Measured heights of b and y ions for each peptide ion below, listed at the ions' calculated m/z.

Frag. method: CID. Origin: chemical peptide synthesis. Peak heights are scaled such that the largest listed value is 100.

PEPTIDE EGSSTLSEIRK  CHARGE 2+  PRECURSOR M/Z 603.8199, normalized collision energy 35
[187.071]=2 b2
[274.103]=3 b3
[303.214]=17 y2
[316.690]=3 y5²⁺
[361.135]=2 b4
[373.232]=2 y6²⁺
[416.298]=42 y3
[423.756]=5 y7²⁺
[462.183]=3 b5
[467.272]=15 y8²⁺
[510.788]=36 y9²⁺
[530.767]=7 b10²⁺
[539.299]=85 y10²⁺
[545.341]=26 y4
[575.267]=7 b6
[632.373]=100 y5
[662.299]=1 b7
[745.457]=60 y6
[791.342]=5 b8
[846.504]=27 y7
[904.426]=2 b9
[933.536]=12 y8
[1020.568]=4 y9
[1060.527]=19 b10
[1077.590]=3 y10

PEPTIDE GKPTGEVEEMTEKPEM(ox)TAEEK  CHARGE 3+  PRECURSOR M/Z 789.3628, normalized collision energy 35
[708.837]=1 b13²⁺
[720.323]=2 y12²⁺
[849.366]=2 y14²⁺
[898.900]=3 y15²⁺
[950.414]=7 y8
[963.421]=1 y16²⁺
[991.932]=9 y17²⁺
[1042.456]=6 y18²⁺
[1045.966]=4 b19²⁺
[1078.509]=1 y9
[1090.982]=100 y19²⁺
[1288.573]=1 b12

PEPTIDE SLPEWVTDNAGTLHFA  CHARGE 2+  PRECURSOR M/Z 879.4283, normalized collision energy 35
[374.182]=4 y3
[487.266]=1 y4
[588.314]=4 y5
[613.298]=3 b5
[645.336]=7 y6
[666.323]=1 y12²⁺
[712.366]=4 b6
[716.373]=3 y7
[761.370]=5 b14²⁺
[779.370]=100 y14²⁺
[813.414]=2 b7
[830.416]=5 y8
[834.904]=2 b15²⁺
[835.912]=2 y15²⁺
[928.441]=2 b8
[945.442]=7 y9
[1046.490]=20 y10
[1113.521]=4 b10
[1145.559]=10 y11
[1170.543]=2 b11
[1331.638]=6 y12
[1384.674]=3 b13
[1557.733]=2 y14